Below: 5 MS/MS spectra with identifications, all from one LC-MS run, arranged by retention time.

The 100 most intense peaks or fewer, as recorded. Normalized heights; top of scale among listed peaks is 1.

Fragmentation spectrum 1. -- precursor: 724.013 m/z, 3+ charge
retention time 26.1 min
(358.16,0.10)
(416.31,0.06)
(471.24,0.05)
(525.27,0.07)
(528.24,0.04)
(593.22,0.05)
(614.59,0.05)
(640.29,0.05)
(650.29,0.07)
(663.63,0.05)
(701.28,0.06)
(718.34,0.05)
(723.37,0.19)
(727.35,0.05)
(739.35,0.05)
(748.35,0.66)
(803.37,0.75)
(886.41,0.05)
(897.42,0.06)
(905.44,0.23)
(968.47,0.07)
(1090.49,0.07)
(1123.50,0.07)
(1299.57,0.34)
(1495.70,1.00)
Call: SSSVSVQPVSEDAKEDYQSK (fairly confident, 90%)
PTMs: none
Bond coverage: 7 of 19
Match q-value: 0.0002
Marked peaks:
525.27 → y4
640.29 → y5
650.29 → y11²⁺
718.34 → precursor-NH3³⁺
739.35 → y13-H2O²⁺
748.35 → y13²⁺
803.37 → y14-H2O²⁺
897.42 → y7
905.44 → y16²⁺
968.47 → y8
1299.57 → y11
1495.70 → y13

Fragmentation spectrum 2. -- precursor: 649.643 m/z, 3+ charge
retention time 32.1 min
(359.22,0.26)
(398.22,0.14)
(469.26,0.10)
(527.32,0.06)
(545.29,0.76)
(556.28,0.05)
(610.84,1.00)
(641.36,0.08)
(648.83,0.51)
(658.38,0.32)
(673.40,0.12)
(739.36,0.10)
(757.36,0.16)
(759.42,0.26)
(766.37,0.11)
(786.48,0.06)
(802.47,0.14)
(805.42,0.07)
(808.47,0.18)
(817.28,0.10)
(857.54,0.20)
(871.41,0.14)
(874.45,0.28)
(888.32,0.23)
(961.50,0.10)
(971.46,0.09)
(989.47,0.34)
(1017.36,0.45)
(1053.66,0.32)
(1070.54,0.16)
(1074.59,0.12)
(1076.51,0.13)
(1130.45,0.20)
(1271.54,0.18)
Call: LFHASSNNSDDTLWSPR (confident, 99%)
PTMs: none
Bond coverage: 10 of 16
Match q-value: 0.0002
Marked peaks:
398.22 → b3
469.26 → b4
545.29 → y4
556.28 → b5
641.36 → y5-NH3
658.38 → y5
739.36 → b7-H2O
757.36 → b7
759.42 → y6
871.41 → b8
874.45 → y7
971.46 → y8-H2O
989.47 → y8
1076.51 → y9
1271.54 → b12-H2O

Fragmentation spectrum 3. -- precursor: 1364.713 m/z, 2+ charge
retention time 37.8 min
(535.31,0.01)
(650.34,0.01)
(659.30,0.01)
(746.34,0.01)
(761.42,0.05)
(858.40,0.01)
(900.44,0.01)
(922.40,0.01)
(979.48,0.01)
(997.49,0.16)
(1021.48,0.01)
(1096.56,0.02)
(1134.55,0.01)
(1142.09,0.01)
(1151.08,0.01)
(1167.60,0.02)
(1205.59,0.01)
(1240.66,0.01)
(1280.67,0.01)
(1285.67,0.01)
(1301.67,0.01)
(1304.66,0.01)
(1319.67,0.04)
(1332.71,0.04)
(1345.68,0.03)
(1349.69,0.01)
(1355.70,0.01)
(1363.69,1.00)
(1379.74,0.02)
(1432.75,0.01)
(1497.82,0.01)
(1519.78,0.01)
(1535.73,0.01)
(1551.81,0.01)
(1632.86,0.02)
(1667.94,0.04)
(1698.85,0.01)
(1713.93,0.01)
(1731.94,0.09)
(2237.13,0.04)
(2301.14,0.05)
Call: VISKPLTM(ox)GSFGDVLAVPSYDTISSK (fairly confident, 90%)
PTMs: oxidation on M8
Bond coverage: 11 of 25
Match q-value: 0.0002
Marked peaks:
535.31 → y5
650.34 → y6
900.44 → y8
979.48 → y9-H2O
997.49 → y9
1096.56 → y10
1151.08 → y22²⁺
1167.60 → y11
1280.67 → y12
1332.71 → precursor-CH4SO²⁺
1349.69 → b13
1355.70 → precursor-H2O²⁺
1379.74 → y13
1551.81 → y15
1632.86 → b16
1667.94 → b17-CH4SO
1698.85 → y16
1713.93 → b17-H2O
1731.94 → b17
2237.13 → y22-CH4SO
2301.14 → y22

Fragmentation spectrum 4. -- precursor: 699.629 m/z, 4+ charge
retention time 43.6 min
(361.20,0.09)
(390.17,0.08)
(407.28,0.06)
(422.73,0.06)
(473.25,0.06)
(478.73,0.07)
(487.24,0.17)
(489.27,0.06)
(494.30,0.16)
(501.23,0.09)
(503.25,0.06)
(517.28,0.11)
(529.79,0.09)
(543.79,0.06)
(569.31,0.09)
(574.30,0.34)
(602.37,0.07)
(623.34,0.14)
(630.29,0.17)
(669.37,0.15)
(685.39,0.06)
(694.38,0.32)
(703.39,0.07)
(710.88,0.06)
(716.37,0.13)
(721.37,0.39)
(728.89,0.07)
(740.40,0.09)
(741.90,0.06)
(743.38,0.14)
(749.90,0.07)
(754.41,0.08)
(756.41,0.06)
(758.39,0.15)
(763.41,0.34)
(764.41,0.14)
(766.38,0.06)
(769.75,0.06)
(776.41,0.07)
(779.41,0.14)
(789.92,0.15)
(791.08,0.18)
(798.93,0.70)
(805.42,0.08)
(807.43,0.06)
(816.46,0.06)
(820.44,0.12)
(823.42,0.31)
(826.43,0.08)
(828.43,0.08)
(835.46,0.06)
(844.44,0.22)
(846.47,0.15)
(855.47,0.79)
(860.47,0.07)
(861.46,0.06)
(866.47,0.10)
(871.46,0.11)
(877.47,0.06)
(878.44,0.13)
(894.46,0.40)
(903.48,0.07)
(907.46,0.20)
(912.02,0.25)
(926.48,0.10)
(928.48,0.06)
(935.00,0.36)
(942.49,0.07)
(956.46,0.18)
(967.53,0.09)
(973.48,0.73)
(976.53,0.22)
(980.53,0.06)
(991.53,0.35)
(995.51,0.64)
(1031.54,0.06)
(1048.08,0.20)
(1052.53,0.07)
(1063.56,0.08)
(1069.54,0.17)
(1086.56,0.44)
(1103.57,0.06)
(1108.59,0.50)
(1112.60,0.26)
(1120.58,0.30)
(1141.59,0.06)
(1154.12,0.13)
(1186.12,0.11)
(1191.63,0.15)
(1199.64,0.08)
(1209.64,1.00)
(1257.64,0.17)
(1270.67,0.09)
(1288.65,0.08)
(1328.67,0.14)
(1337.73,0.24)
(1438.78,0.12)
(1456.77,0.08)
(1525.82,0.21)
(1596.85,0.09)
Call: TNKPQFQEIIASTKTLTAEAESFLK (confident, 99%)
PTMs: none
Bond coverage: 17 of 24
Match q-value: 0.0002
Marked peaks:
422.73 → b7²⁺
478.73 → b8-NH3²⁺
487.24 → b8²⁺
494.30 → y4
543.79 → b9²⁺
569.31 → b5
623.34 → y5
630.29 → int(PQFQE)
669.37 → y12²⁺
694.38 → y6
710.88 → y13-H2O²⁺
716.37 → b6
721.37 → b13-NH3²⁺
754.41 → y14-H2O²⁺
763.41 → y14²⁺
789.92 → y15-H2O²⁺
798.93 → y15²⁺
805.42 → y7-H2O
823.42 → y7
826.43 → b7-H2O
835.46 → b15-H2O²⁺
844.44 → b7
846.47 → y16-H2O²⁺
855.47 → y16²⁺
894.46 → y8
912.02 → y17²⁺
956.46 → b8-NH3
967.53 → y18-H2O²⁺
973.48 → b8
976.53 → y18²⁺
995.51 → y9
1069.54 → b9-NH3
1086.56 → b9
1108.59 → y10
1186.12 → b22-H2O²⁺
1191.63 → y11-H2O
1199.64 → b10
1209.64 → y11
1270.67 → b11
1337.73 → y12
1438.78 → y13
1525.82 → y14
1596.85 → y15
Another precursor seems to contribute: TVLIM(ox)ELINNIAKAHGGVSVFGGVGER [z=4] - y6 574.30, b7 816.46, y9 907.46, y11 1063.56, y12 1120.58, y13 1257.64, y14 1328.67, y15 1456.77

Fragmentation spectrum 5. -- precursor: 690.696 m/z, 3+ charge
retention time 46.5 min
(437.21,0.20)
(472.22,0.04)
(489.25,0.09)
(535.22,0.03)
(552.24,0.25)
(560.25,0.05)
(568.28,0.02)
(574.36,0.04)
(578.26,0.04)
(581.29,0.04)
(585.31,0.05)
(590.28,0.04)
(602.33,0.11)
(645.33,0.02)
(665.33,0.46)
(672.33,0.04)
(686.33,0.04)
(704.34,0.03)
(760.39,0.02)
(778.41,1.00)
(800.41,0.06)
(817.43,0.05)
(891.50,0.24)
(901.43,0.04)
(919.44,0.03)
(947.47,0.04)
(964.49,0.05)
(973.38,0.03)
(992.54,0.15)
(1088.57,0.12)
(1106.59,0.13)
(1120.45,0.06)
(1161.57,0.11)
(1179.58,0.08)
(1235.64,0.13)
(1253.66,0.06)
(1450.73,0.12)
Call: LFNNISQFNTILIDFDR (confident, 99%)
PTMs: none
Bond coverage: 10 of 16
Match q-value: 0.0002
Marked peaks:
437.21 → y3
472.22 → b4-NH3
489.25 → b4
535.22 → y4-NH3
552.24 → y4
585.31 → b5-NH3
602.33 → b5
665.33 → y5
672.33 → b6-NH3
778.41 → y6
800.41 → b7-NH3
817.43 → b7
891.50 → y7
947.47 → b8-NH3
964.49 → b8
992.54 → y8
1088.57 → y9-H2O
1106.59 → y9
1161.57 → b10-H2O
1179.58 → b10
1235.64 → y10-H2O
1253.66 → y10
1450.73 → y12-H2O

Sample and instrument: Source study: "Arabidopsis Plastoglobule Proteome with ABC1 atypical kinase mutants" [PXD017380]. The biological source of the sample is Arabidopsis thaliana. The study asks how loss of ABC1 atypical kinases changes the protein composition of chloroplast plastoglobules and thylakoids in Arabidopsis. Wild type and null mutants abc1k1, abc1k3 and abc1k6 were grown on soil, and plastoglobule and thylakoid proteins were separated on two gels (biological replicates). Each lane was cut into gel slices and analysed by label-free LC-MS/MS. Proteins were cut into peptides with trypsin. Data were collected on Q Exactive.